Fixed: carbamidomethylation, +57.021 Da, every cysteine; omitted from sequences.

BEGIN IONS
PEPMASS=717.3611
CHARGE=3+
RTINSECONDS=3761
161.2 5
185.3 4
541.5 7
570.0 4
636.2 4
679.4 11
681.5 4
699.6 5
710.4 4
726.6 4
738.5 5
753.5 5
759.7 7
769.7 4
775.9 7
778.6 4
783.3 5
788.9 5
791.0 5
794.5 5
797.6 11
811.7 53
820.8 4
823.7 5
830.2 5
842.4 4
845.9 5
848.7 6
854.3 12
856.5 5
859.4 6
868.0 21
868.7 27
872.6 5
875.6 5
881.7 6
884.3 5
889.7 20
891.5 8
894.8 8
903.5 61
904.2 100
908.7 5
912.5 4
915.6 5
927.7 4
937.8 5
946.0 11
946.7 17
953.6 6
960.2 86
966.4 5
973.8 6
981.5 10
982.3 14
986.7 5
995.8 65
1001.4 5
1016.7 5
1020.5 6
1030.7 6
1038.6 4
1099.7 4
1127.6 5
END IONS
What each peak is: 161.2 y2 | 679.4 b5 | 891.5 b7 | 1020.5 b8 | 775.9 b12^2 | 811.7 b13^2 | 868.0 b14^2 | 903.5 b15^2 | 960.2 b16^2 | 995.8 b17^2
Putative IDs: {"FMERDPDELRFNAIALAAA": 0.99}
PTMs: none
Elemental formula: C95H148N26O29S
Calculated mass: 2149.0626 Da
Explained intensity: 42%
Organism: Pogona vitticeps
Residues whose order the peaks leave open: F1-D5, P6-D7, L9-N12

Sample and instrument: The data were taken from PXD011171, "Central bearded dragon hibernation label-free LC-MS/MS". The sample was sourced from Pogona vitticeps. Enzymatic digestion was performed using trypsin. Note that the instrument was Orbitrap Fusion Lumos. Fragments were measured at unit resolution, so match them within 0.5 m/z.